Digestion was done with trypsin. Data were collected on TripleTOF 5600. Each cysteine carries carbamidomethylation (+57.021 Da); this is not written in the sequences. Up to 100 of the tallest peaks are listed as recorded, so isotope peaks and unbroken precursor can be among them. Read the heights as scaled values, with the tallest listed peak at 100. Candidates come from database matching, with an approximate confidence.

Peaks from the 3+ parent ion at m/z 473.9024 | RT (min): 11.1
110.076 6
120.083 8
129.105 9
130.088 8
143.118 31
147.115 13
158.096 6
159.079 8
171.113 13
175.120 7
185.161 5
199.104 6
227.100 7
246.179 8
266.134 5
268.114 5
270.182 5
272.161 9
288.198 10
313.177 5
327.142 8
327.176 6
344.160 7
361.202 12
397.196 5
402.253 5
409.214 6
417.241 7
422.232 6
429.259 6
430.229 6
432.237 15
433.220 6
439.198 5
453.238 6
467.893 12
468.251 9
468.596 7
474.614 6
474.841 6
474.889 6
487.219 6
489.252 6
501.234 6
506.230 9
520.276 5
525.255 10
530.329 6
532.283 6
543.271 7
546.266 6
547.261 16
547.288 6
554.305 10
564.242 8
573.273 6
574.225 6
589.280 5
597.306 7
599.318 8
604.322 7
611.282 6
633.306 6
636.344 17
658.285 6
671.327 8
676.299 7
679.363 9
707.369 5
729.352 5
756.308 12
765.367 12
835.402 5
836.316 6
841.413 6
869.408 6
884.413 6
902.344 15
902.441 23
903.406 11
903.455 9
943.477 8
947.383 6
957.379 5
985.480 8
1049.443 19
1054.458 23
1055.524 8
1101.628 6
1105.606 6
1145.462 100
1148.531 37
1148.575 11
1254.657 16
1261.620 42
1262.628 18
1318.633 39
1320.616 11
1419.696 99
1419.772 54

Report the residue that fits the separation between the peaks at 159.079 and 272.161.
The peaks are 113.082 apart, matching leucine or isoleucine (L/I) with residue mass 113.084.

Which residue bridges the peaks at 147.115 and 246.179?
Gap 99.064: valine (V), residue mass 99.068.

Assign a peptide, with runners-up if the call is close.
TGIVM(+15.99)HENEFVK, very strong

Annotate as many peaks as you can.
F immonium at 120.083; y1-NH3 at 130.088; y1 at 147.115; b2 at 159.079; y2 at 246.179; int GIV at 270.182; b3 at 272.161; prec-H2O+++ at 467.893; y5 at 636.344; y6 at 765.367; y7-H2O at 884.413; y7 at 902.441; y8-CH4SO at 985.480; y9 at 1148.531; y11-CH4SO at 1254.657; y10 at 1261.620; y10 M+1 at 1262.628; y11 at 1318.633; prec at 1419.696

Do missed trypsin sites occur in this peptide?
The peptide contains none.

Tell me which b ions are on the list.
b2 and b3.